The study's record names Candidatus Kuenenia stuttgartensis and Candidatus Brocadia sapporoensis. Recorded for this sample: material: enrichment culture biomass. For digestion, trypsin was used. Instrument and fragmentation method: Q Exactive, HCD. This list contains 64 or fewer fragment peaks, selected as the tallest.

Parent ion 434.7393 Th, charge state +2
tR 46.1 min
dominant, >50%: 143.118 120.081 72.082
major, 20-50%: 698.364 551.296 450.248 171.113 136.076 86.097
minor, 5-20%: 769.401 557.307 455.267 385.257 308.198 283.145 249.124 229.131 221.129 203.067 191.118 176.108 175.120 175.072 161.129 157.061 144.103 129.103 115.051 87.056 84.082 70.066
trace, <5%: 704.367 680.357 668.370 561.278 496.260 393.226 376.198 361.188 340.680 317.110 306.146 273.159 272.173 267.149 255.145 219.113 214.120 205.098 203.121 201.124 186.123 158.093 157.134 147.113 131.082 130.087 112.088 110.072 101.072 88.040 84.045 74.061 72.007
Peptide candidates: {"VAFTGFAR": 0.99}
Mass error: +4.3 ppm
Explained intensity: 62%
Species: Kuenenia stuttgartiensis
Labelled peaks: 72.082 is V immonium, 120.081 is F immonium, 143.118 is a2, 171.113 is b2, 551.296 is y5, 450.248 is y4, 698.364 is y6, 175.120 is y1, 769.401 is y7, 221.129 is internal-FT-CO, 229.131 is y2-NH3, 249.124 is internal-FT, 191.118 is internal-AF-CO, 306.146 is internal-FTG, 376.198 is y3-NH3, 158.093 is y1-NH3, 393.226 is y3, 267.149 is y5-H2O²⁺, 680.357 is y6-H2O, 219.113 is internal-AF, 205.098 is internal-GF, 112.088 is R-NH3 immonium, 74.061 is T immonium, 340.680 is y6-H2O²⁺